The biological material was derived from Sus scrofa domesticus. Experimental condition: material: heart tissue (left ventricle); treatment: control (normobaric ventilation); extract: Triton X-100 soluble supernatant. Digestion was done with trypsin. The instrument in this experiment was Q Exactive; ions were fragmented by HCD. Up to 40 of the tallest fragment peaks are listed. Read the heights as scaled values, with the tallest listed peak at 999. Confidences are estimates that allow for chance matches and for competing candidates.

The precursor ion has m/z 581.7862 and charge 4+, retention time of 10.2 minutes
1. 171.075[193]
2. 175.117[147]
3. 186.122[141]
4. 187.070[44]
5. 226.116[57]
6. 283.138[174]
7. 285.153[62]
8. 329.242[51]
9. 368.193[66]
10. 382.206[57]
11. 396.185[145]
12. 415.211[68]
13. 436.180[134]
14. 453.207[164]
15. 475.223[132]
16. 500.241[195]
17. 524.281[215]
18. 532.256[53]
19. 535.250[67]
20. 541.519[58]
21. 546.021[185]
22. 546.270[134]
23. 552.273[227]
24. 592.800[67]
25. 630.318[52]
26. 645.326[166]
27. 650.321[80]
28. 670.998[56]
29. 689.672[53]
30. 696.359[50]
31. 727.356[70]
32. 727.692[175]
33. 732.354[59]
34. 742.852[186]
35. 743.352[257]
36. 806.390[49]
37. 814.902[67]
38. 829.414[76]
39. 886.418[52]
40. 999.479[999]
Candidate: GSP(ox)GP(ox)QGVKGENGKP(ox)GPSGLNGER
Estimated probability: 0.30
Precursor neutral mass: 2323.116 Da
Ions assigned:
- 175.117: y1
- 475.223: y4
- 645.326: y6
- 732.354: y7
- 829.414: y8
- 415.211: y8^2+
- 999.479: y10
- 500.241: y10^2+
- 592.800: y12^2+
- 742.852: y15^2+
- 689.672: y21^3+
- 727.356: y22^3+
- 171.075: int. P(ox)G
- 186.122: int. KG
- 187.070: int. GE
- 285.153: int. QGV
- 727.692: y22^3+ isotope
- 743.352: y15^2+ isotope